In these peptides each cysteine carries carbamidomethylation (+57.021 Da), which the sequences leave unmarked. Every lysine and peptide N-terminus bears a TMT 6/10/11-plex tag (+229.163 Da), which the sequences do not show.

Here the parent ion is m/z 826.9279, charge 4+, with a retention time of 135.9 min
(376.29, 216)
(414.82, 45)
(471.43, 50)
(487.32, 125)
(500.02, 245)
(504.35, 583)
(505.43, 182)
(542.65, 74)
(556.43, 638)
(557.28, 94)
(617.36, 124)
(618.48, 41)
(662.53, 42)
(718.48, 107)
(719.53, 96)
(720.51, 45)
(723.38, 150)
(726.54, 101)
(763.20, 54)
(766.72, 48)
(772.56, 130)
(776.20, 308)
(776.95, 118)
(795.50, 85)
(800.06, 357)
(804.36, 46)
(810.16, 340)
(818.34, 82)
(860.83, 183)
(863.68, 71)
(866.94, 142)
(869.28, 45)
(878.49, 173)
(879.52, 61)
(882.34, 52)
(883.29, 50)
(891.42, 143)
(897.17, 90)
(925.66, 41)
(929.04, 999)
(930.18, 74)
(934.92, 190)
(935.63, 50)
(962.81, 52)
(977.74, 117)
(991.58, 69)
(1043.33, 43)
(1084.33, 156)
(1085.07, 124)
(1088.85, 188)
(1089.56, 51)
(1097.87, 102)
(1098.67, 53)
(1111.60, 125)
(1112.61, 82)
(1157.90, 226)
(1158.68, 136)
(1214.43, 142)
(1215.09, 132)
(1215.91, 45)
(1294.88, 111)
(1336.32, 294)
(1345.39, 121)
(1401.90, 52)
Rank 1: EHAFNIGLPDNIVNCNEFLCTLQK (confidence 0.99)
Modified residues: only the fixed ones
Calculated monoisotopic mass: 3303.6786 Da
Mass error: +1.2 ppm
Bond coverage: 16 of 23
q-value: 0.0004
Taxon: Homo sapiens
Order not shown by the fragments: E1-N5, P9-D10, V13-N14, N16-E17
What each peak is: 556.43 b8^2; 504.35 y2; 776.20 b12^2; 500.02 b7^2; 1157.90 b18^2; 376.29 y1; 934.92 y13^2; 505.43 y2+i; 878.49 y5; 1084.33 b17^2; 1214.43 b19^2; 487.32 y2-NH3; 1111.60 b8; 617.36 y3; 718.48 y4; 1097.87 y16^2; 1112.61 b8+i; 879.52 y5+i; 882.34 b14^2; 962.81 b15^2; 471.43 b6^2; 414.82 b5^2; 662.53 b10^2; 618.48 y3+i; 925.66 y13-H2O^2

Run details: Sampled organism(s): Homo sapiens. Conditions of this sample: fraction: 17. Digestion: trypsin. Recorded with CID fragmentation (instrument: Orbitrap Fusion Lumos). Expect fragment mass errors of up to 0.5 m/z.